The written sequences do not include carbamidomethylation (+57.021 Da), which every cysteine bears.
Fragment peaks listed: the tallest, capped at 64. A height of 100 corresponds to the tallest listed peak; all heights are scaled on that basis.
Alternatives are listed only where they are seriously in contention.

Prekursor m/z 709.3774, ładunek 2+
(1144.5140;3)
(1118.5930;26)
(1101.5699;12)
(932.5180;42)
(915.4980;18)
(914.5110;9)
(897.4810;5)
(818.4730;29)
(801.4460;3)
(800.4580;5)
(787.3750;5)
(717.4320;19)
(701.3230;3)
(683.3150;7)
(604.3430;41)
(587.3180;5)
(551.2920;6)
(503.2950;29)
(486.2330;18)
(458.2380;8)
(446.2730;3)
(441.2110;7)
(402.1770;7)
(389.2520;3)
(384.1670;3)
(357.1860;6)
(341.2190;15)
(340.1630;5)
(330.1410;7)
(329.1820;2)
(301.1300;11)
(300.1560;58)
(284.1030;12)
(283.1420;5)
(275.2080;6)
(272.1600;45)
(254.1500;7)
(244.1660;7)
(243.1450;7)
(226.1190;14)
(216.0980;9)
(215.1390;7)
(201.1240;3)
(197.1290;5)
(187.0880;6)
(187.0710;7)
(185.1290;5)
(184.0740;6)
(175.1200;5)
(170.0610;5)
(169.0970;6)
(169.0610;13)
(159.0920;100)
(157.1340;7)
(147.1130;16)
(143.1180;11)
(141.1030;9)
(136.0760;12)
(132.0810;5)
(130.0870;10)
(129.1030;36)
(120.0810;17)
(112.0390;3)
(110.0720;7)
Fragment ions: y1 +K at 147.1130; y2 +K at 275.2080; y3 +N at 389.2520; y4 +G at 446.2730; y5 +G at 503.2950; y6 +T at 604.3430; y7 +L at 717.4320; y8 +T at 818.4730; y9 +N at 932.5180; y10 +W at 1118.5930; b2 +(+42.01)-SG at 187.0710; b3 +L at 300.1560; b4 +W at 486.2330; b6 +NT at 701.3230; y1-H2O at 129.1030; y1-NH3 at 130.0870; y6-NH3 at 587.3180; y8-H2O at 800.4580; y8-NH3 at 801.4460; y9-H2O at 914.5110; y9-NH3 at 915.4980; y10-NH3 at 1101.5699; y10-NH3++ at 551.2920; b2-H2O at 169.0610; b6-H2O at 683.3150; a3 at 272.1600; a4 at 458.2380; internal TL-H2O at 197.1290; internal TL at 215.1390; internal NT at 216.0980; internal NK at 243.1450; internal WN at 301.1300; internal NTL at 329.1820; internal TGGN at 330.1410; internal GGNK at 357.1860; internal WNT-H2O at 384.1670; internal WNT at 402.1770; imm W at 159.0920
Candidate peptides: {"(+42.01)-SGLWNTLTGGNKK": "99%"}
Modified residues: acetylation on the N-terminus
Matched intensity: 77%
Bond coverage: 11 of 12
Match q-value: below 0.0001
Precursor neutral mass: 1416.740 Da
Order taken from the database: S1-G2

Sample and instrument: Biological source: Neurospora crassa. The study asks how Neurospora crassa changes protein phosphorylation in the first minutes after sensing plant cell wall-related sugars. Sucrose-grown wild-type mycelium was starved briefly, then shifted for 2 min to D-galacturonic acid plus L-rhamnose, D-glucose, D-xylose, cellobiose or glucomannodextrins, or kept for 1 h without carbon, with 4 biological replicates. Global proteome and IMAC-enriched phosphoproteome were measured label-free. Experimental condition: strain: FGSC 2489; genotype: wild type; medium: Vogel's salts, pre-grown on 2% sucrose; treatment: D-xylose; dose: 2 mM; time: 2 minute. Enzyme used for proteolysis: trypsin. Tandem mass spectra were obtained on Q Exactive.